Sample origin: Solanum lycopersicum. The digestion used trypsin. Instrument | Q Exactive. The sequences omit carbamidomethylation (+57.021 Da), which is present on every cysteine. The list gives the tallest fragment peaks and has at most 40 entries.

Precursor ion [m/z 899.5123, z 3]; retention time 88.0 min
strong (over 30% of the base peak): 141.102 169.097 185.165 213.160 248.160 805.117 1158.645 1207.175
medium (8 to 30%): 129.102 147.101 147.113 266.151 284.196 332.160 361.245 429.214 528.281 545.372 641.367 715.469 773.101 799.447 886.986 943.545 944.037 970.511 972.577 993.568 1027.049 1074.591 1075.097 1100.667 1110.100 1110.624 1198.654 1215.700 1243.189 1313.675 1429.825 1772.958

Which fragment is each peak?
147.113: y1 +K, 248.160: y2 +T, 361.245: y3 +L, 545.372: y5 +AI, 715.469: y7 +GI, 972.577: y9 +EQ, 1100.667: y10 +K, 1215.700: y11 +D, 1429.825: y13 +TL, 1772.958: y16 +NTQ, 886.986: y16++, 943.545: y17++ +L, 1074.591: y19++ +YV, 1110.100: y20++ +A, 1158.645: y21++ +P, 1207.175: y22++ +P, 805.117: y22+++, 213.160: b2 +LV, 284.196: b3 +A, 129.102: y1-H2O, 1198.654: y11-NH3, 185.165: a2, 141.102: int. AP-CO, 169.097: int. AP, 266.151: int. APP, 332.160: int. PAY, 429.214: int. PPAY, 528.281: int. PPAYV, 641.367: int. PPAYVL, 1075.097: y19++ M+1

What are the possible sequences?
* LVAPPAYVLNTQTLDKEQGIAILTK [0.99]